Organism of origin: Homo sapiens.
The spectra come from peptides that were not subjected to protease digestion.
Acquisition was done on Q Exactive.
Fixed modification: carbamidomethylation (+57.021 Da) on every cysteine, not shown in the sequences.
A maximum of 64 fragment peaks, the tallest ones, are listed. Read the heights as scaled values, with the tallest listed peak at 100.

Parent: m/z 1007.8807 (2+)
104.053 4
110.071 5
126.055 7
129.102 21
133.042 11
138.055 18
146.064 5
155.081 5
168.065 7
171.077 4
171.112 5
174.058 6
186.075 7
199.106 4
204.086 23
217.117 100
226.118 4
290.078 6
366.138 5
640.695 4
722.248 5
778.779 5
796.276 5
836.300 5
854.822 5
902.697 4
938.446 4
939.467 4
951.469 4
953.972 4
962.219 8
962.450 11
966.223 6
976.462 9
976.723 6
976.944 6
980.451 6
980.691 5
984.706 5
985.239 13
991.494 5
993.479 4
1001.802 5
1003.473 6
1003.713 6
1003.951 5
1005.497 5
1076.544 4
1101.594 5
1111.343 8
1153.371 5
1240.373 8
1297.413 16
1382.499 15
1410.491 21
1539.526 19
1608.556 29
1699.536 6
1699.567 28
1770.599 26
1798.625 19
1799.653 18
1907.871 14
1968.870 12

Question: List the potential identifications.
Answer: MRCGGCCNDEGLECVPT
Chance of being right: 0.99

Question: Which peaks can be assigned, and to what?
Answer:
mz,ion
104.05,imm(M)
133.04,imm(C(cam))
199.11,y2-H2O
217.12,y2
640.70,b11-NH3++
722.25,b6
1111.34,b9
1240.37,b10
1297.41,b11
1382.50,a12
1410.49,b12
1539.53,b13
1699.57,b14
1798.63,b15

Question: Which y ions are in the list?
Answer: y2.

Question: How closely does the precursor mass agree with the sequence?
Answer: The deviation from the calculated m/z of 1007.8808 is -0.1 ppm.

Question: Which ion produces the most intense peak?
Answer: The peak at m/z 217.117 is the ion y2, which here means the last 2 residues (PT), charge 1+.